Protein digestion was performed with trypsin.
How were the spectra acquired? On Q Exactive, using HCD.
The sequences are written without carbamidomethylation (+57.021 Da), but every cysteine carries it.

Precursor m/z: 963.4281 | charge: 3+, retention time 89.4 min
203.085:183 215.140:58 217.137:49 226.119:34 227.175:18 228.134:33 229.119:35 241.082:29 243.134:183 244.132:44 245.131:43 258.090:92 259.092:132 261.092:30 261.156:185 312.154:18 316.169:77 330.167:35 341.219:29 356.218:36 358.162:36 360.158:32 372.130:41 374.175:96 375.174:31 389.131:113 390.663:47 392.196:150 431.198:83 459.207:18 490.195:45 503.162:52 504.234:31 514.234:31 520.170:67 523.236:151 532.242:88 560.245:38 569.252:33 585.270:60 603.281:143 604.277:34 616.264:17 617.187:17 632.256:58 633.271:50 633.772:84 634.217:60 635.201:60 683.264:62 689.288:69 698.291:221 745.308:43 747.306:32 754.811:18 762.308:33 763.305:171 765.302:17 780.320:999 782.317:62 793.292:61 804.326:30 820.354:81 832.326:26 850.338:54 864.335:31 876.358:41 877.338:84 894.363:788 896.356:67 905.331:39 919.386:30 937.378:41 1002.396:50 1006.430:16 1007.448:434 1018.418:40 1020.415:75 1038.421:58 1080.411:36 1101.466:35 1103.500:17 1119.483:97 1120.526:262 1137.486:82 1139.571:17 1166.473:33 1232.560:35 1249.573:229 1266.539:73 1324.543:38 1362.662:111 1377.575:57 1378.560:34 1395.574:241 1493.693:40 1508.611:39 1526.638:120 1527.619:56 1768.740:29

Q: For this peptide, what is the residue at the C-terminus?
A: Lysine, symbol K.

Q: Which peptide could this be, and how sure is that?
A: AMIDTACSSTVEEMLELLNPCMMNK
Assignment confidence: 0.99

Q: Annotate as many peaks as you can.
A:
y2: 261.156
y3: 392.196
y4: 523.236
y5: 683.264
y6: 780.320
y6^2+: 390.663
y7: 894.363
y8: 1007.448
y8^2+: 504.234
y9: 1120.526
y10: 1249.573
y11: 1362.662
y12: 1493.693
b2: 203.085
b3: 316.169
b4: 431.198
b5: 532.242
b6: 603.281
b7: 763.305
b8: 850.338
b9: 937.378
b10: 1038.421
b11: 1137.486
b12: 1266.539
b13: 1395.574
b16: 1768.740
y2-NH3: 244.132
y3-NH3: 375.174
y7-NH3: 877.338
y9-NH3: 1103.500
y10-NH3: 1232.560
b5-H2O: 514.234
b6-H2O: 585.270
b7-H2O: 745.308
b8-H2O: 832.326
b10-H2O: 1020.415
b11-H2O: 1119.483
b13-H2O: 1377.575
b14-H2O: 1508.611
internal LE-CO: 215.140
internal MI-CO: 217.137
internal LL: 227.175
internal LN: 228.134
internal ID: 229.119
internal EE-H2O: 241.082
internal LE: 243.134
internal MI: 245.131
internal PC: 258.090
internal EE: 259.092
internal EM: 261.092
internal IDT-H2O: 312.154
internal IDT: 330.167
internal LLN: 341.219
internal LEL: 356.218
internal VEE: 358.162
internal MID: 360.158
internal NPC: 372.130
internal EML: 374.175
internal PCM: 389.131
internal TVEE: 459.207
internal PCMM: 520.170
internal PCMMN: 634.217

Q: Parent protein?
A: Uncharacterized protein (PSYICH_LOCUS2975, A0A9P0CKX7), residues 129 to 153.

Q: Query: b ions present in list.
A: b2, b3, b4, b5, b6, b7, b8, b9, b10, b11, b12, b13 and b16.

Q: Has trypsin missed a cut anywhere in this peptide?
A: None present.